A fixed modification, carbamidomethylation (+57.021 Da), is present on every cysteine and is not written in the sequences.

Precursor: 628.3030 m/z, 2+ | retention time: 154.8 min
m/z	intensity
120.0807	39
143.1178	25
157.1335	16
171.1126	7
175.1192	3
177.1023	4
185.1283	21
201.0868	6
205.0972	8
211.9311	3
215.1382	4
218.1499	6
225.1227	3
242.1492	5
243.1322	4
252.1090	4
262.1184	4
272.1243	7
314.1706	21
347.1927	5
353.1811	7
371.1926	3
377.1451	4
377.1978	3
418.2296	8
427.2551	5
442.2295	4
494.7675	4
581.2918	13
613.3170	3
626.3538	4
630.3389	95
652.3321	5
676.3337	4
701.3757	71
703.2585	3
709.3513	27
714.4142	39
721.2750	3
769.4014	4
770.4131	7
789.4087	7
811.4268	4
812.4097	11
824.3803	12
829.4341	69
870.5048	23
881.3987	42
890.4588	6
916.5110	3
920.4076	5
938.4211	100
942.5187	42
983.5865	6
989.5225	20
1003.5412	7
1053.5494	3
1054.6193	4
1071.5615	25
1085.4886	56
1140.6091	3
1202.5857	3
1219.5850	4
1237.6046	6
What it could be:
* GIFGGDGAYAEAK: 99%
Elemental formula: C56H82N14O19 | Calculated mass: 1254.5881 Da | Error: +2.7 ppm | Bond coverage: 10 of 12 | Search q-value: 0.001
Fragment annotation: 218.1499 (y2), 347.1927 (y3), 418.2296 (y4), 581.2918 (y5), 652.3321 (y6), 709.3513 (y7), 824.3803 (y8), 881.3987 (y9), 938.4211 (y10), 1085.4886 (y11), 171.1126 (b2), 920.4076 (y10-H2O), 143.1178 (a2), 262.1184 (internal FGG), 272.1243 (internal AEA), 377.1451 (internal FGGD), 120.0807 (F immonium)

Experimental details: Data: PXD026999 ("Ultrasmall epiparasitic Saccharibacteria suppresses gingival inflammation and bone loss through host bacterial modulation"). The biological source of the sample is Schaalia odontolytica. The sample: material: cell wall; medium: brain heart infusion (BHI) broth; time: 24 h growth; extract: mutanolysin-released cell wall proteins. Proteins were subjected to digestion with trypsin. Analysis was carried out on Orbitrap Fusion.